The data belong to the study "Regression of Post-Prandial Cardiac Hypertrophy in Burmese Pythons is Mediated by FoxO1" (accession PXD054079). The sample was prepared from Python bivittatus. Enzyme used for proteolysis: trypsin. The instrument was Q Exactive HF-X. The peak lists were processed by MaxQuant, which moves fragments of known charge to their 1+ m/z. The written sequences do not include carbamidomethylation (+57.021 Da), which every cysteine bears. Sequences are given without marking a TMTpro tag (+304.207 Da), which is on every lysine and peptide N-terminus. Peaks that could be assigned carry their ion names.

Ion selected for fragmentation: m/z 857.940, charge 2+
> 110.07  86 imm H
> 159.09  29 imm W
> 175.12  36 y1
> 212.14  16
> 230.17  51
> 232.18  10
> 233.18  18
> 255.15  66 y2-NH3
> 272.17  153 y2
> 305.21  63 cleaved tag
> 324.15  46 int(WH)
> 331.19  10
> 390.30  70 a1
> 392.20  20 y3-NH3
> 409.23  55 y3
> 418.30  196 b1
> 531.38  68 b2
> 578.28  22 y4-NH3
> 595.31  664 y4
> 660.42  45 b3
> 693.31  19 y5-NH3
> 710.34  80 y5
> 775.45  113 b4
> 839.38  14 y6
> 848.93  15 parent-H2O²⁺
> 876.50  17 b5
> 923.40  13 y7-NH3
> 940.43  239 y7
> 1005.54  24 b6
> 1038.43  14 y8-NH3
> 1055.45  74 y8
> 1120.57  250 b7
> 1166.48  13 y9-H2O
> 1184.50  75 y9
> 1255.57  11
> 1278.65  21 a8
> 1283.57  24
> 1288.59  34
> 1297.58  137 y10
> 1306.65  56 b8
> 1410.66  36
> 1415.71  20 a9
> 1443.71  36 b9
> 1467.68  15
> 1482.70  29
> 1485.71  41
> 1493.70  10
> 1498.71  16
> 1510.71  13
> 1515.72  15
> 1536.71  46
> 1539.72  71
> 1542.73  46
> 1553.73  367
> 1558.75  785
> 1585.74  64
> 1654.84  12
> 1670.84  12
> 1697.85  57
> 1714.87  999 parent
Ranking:
* LIEDTEDWHPR (secure)
PTMs: only the fixed ones; Elemental formula: C70[13C]7H116N18[15N]2O24; Monoisotopic mass: 1713.8647 Da; Backbone bonds with an ion: 10 of 10; Protein's organism: Python bivittatus; Residues the ladder does not order: none